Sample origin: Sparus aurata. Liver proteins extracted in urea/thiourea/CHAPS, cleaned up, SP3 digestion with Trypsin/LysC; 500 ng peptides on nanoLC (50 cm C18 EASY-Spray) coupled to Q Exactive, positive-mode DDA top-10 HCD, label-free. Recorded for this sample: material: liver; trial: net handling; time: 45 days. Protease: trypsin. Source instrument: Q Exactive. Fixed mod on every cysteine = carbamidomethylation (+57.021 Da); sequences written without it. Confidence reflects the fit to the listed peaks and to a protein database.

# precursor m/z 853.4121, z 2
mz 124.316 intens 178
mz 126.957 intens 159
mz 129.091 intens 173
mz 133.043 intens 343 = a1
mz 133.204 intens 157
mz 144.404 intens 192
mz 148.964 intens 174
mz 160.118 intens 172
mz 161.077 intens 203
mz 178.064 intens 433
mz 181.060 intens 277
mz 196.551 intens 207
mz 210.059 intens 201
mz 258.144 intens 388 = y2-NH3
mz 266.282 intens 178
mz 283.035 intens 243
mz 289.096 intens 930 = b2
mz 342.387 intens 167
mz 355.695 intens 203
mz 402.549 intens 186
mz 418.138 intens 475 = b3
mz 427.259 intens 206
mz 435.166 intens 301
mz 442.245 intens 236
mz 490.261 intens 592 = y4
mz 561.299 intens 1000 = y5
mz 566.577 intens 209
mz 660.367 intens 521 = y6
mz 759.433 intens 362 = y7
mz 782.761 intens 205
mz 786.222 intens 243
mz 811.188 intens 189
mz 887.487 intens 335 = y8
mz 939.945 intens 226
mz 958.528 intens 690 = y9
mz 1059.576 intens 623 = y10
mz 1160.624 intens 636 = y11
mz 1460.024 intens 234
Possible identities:
* CQEQTTAQVVASQQK (99%)
Elemental formula: C68H116N22O27S; Monoisotopic mass: 1704.8101 Da; Precursor mass error: -0.3 ppm; Bond coverage: 10 of 14; Source protein: Mitochondrial carrier homolog 2 (MTCH2, A0A671U9K9); Protein positions: 95-109; Organism: Sparus aurata